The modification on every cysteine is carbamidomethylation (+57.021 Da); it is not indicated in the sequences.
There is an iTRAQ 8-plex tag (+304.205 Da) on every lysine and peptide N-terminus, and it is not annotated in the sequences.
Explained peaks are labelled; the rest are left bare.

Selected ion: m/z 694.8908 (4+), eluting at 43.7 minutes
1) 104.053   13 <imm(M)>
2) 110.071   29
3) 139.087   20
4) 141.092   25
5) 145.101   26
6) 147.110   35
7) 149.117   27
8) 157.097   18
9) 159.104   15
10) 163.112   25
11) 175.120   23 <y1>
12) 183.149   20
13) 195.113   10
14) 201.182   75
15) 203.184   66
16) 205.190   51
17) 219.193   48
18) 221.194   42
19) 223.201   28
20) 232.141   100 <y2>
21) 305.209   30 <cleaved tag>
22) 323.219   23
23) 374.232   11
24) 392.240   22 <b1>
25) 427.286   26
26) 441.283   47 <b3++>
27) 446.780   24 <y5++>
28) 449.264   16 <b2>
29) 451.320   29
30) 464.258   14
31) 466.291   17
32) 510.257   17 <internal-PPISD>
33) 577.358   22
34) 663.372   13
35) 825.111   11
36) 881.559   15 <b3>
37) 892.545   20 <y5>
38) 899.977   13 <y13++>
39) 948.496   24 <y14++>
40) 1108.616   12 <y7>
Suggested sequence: SGKPPISDMFTDLKDGR
Estimated confidence: confident
Mods: only the fixed ones
Molecular formula: C101[13C]21H202N31[15N]3O36S
Bond coverage: 8 of 16
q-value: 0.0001
Order not fixed by the main ion series: P5-F10, T11-D12, L13-D15

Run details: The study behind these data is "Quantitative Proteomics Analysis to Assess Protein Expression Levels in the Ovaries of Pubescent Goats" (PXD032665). The sample was obtained from Capra hircus. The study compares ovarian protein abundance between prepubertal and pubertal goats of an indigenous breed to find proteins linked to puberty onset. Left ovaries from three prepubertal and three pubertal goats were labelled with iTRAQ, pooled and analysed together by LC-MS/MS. Sample details: strain: Anhui white goat; material: ovary; itraq mix: prepubertal and pubertal ovaries. Peptides were produced with trypsin as the protease. Acquisition was done on Q Exactive HF.